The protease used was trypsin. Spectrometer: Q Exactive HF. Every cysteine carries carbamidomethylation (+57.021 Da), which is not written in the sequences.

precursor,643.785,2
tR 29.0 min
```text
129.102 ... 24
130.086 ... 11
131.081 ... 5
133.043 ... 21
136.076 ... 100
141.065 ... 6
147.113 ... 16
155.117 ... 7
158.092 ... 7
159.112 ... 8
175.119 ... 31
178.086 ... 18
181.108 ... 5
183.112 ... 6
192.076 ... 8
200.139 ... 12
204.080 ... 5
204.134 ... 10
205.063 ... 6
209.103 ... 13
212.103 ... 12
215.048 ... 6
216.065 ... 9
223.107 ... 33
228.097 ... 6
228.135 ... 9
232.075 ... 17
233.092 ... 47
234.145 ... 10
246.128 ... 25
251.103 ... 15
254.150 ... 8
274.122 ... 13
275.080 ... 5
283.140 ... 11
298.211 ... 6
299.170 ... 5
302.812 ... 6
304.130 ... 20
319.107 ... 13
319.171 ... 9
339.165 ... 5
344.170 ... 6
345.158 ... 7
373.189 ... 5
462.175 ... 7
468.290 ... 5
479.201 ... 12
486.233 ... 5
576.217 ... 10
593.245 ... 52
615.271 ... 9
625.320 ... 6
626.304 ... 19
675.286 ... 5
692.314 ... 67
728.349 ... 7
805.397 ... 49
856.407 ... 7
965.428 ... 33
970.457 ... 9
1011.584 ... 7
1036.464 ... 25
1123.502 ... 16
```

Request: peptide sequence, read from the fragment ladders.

Neutral mass 1285.555 Da (precursor m/z 643.785, 2+).

Take water plus a proton (19.018) as the start and read the y series from the C-terminus:
y1 175.119: +156.101 = R
y3 319.171: +144.052 = a mass that would fit G + S
y4 479.201: +160.030 = C(+57.02)
y5 593.245: +114.044 = N
y6 692.314: +99.069 = V
y7 805.397: +113.083 = L/I
y8 965.428: +160.031 = C(+57.02)
y9 1036.464: +71.036 = A
y10 1123.502: +87.038 = S
Gap between the last y ion and the whole peptide (MH+): 163.06 = Y

Together the steps give YSACLVNC<gap 144.052>R, with each open stretch written as its mass. I and L are not distinguished.

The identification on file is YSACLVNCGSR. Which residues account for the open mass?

The gap of 144.052 is GS, calculated 144.053.
The peptide's calculated mass is 1285.554 Da.

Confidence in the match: secure, 99%
Identified fragments: [(133.043, "imm. C(cam)"), (136.076, "imm. Y"), (158.092, "y1-NH3"), (175.119, "y1"), (204.080, "internal AC-CO"), (223.107, "a2"), (232.075, "internal AC"), (233.092, "b2-H2O"), (246.128, "internal CL-CO"), (251.103, "b2"), (274.122, "internal CL"), (275.080, "internal NC"), (304.130, "b3-H2O"), (319.107, "internal SAC"), (319.171, "y3"), (345.158, "internal ACL"), (373.189, "internal CLV"), (462.175, "y4-NH3"), (479.201, "y4"), (576.217, "y5-NH3"), (593.245, "y5"), (675.286, "y6-NH3"), (692.314, "y6"), (805.397, "y7"), (965.428, "y8"), (1036.464, "y9"), (1123.502, "y10")]